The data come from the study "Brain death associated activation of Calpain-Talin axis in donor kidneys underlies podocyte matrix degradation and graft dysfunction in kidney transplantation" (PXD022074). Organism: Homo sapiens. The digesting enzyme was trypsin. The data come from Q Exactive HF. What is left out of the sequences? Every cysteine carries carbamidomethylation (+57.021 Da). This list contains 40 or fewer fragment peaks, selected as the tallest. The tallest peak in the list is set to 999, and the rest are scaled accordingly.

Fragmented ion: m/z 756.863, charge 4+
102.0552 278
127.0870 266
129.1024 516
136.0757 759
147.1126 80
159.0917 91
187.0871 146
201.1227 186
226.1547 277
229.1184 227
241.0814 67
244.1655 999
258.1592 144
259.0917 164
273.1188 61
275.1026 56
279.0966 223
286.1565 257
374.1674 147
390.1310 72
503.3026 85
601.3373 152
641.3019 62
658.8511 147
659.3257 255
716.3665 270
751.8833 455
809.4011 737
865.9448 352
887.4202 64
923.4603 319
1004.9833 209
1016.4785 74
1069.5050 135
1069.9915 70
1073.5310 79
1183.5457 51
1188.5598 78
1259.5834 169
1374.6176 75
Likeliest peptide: VWTSGQVEEYDLDADDINSRVEMKPK
Confidence: 99%
Molecular formula: C130H202N34O47S
Cleavages seen: 14 of 25
Protein match: Aquaporin-1 (AQP1, P29972)
Observed mass: 3023.423 Da
Stretches of unproven order: V1-W2, T3-Q6, V7-E8, I17-E22, M23-K24
Fragment annotation: 102.06 [Imm-E], 129.10 [y1-H2O], 136.08 [Imm-Y], 147.11 [y1], 159.09 [Imm-W], 201.12 [int. VE-CO], 226.15 [y2-H2O], 229.12 [int. VE], 241.08 [int. EE-H2O], 244.17 [y2], 258.16 [a2], 259.09 [int. EE], 273.12 [int. SGQ], 279.10 [int. YD], 286.16 [b2], 374.17 [int. TSGQ], 503.30 [y4], 601.34 [y10 2+], 641.30 [b6-H2O], 658.85 [y11 2+], 659.33 [b6], 716.37 [y12 2+], 751.88 [y13 2+], 809.40 [y14 2+], 865.94 [y15 2+], 887.42 [b8], 923.46 [y16 2+], 1004.98 [y17 2+], 1016.48 [b9], 1069.51 [y18 2+], 1183.55 [y20 2+]